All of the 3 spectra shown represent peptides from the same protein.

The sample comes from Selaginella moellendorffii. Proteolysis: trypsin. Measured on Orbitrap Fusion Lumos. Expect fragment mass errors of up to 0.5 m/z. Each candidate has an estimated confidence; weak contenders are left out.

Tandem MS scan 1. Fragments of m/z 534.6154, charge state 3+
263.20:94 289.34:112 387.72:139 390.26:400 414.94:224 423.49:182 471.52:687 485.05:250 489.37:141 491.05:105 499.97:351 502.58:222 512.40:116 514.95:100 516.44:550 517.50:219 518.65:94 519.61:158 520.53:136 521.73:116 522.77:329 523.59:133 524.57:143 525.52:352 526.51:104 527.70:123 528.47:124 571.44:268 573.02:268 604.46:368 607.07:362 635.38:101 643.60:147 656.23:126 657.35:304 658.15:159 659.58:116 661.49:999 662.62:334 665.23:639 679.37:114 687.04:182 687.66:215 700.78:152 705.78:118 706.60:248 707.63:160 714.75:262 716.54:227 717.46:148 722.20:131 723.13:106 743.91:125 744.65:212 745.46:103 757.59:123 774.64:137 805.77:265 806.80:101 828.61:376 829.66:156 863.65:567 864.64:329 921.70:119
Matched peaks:
- 661.49: y_6
- 471.52: b_9 2+
- 665.23: y_12 2+
- 516.44: y_9 2+
- 390.26: y_3
- 828.61: b_8
- 604.46: y_5
- 607.07: b_12 2+
- 499.97: b_10 2+
- 662.62: y_6 iso1
- 657.35: b_13 2+
- 571.44: b_6
- 573.02: y_10 2+
- 714.75: y_13 2+ or b_14 2+
- 423.49: y_8 2+
- 829.66: b_8 iso1
- 489.37: y_4
- 774.64: y_7
- 757.59: b_7
- 289.34: y_2
- 491.05: b_10-H2O 2+
Top candidate: SSVPSIWAIGDVTNR
Confidence in the match: 0.99

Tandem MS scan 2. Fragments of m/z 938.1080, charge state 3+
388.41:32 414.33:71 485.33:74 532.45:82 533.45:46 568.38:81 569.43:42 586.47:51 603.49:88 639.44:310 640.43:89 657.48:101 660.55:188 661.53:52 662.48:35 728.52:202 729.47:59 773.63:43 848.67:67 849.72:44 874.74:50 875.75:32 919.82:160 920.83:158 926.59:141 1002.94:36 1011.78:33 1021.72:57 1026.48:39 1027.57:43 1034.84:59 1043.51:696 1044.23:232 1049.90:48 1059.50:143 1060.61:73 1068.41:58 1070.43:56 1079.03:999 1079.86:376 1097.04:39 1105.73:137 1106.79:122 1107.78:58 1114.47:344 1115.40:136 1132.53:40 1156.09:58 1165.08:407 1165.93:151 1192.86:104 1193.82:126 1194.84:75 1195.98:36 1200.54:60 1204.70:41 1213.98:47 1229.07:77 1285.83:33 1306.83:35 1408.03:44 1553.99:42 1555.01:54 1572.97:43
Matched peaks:
- 1114.47: y_22 2+
- 639.44: b_7-H2O
- 728.52: b_8
- 660.55: y_8
- 926.59: a_10
- 657.48: b_7
- 603.49: y_7
- 532.45: y_6
- 568.38: b_6-H2O
- 485.33: b_5
- 414.33: b_4
- 1200.54: y_24 2+
- 729.47: b_8 iso1
- 1021.72: y_11
- 661.53: y_8 iso1
- 874.74: y_10
- 773.63: y_9
- 1011.78: b_19-H2O 2+
- 1285.83: y_26 2+
- 875.75: y_10 iso1
- 388.41: y_4
Top candidate: [Acetyl]-AENGATAAPEEAFDFDLFTIGAGSGGVR
Confidence in the match: 0.99

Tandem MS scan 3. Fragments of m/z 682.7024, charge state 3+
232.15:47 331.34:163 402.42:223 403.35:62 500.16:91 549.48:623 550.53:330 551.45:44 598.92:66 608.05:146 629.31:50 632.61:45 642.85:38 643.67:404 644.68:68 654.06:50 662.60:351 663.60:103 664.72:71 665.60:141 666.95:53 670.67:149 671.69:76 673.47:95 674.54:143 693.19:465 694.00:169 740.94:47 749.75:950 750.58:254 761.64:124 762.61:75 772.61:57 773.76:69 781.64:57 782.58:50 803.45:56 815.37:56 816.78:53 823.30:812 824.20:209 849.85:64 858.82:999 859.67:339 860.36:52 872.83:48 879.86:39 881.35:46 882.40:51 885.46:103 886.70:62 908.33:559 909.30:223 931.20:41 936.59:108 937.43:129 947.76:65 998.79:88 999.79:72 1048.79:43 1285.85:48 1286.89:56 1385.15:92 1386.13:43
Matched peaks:
- 858.82: b_17 2+
- 749.75: b_15 2+
- 823.30: b_16 2+
- 549.48: y_5
- 908.33: b_18 2+
- 693.19: b_14 2+
- 643.67: b_13 2+
- 662.60: y_6
- 402.42: y_4
- 331.34: y_3
- 608.05: b_12 2+
- 761.64: y_7
- 936.59: b_19 2+
- 663.60: y_6 iso1
- 885.46: b_9
- 500.16: b_10 2+
- 998.79: b_10
- 762.61: y_7 iso1
- 598.92: b_12-H2O 2+
- 947.76: y_9
- 403.35: y_4 iso1
- 772.61: b_8
- 816.78: y_16 2+
- 1285.85: b_13
- 232.15: y_2
- 1048.79: y_10
Top candidate: VSIDNGGEIITDAVLFAVGR
Confidence in the match: 0.99

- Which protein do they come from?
  Glutathione reductase (SELMODRAFT_86559, D8R7L5).

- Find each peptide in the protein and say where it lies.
  AENGATAAPEEAFDFDLFTIGAGSGGVR (2-29), VSIDNGGEIITDAVLFAVGR (269-288), SSVPSIWAIGDVTNR (318-332).

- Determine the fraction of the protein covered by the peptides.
  Covered residues: 63/488 (13%).